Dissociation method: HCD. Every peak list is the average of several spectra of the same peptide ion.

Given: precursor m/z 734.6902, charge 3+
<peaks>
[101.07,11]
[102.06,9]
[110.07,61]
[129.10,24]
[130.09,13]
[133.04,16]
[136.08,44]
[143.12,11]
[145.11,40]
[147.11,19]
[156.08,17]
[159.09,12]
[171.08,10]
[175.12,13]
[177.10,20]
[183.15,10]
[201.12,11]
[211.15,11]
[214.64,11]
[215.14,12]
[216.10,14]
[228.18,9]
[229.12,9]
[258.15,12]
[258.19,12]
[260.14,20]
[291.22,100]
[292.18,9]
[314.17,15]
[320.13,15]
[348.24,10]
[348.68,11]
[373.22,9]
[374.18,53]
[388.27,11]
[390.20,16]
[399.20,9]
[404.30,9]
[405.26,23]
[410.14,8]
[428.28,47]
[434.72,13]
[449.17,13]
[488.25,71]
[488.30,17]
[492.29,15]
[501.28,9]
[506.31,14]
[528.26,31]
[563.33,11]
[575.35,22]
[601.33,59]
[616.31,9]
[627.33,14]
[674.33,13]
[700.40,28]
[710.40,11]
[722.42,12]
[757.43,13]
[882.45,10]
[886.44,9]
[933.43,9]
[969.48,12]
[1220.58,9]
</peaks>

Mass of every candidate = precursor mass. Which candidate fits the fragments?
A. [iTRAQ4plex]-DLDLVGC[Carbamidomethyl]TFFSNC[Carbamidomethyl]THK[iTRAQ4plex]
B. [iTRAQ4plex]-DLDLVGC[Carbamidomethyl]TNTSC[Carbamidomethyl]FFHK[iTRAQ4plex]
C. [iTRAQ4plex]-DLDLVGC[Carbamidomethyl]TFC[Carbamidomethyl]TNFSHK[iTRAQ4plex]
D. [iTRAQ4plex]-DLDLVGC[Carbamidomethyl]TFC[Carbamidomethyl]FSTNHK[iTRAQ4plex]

Answer: B

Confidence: very high
Assigned peaks: 110.07 is imm. H, 133.04 is imm. C(cam), 145.11 is tag ion, 214.64 is y2++, 260.14 is b1, 291.22 is y1, 373.22 is b2, 428.28 is y2, 488.25 is b3, 575.35 is y3, 601.33 is b4, 700.40 is b5, 722.42 is y4, 757.43 is b6, 882.45 is y5, 969.48 is y6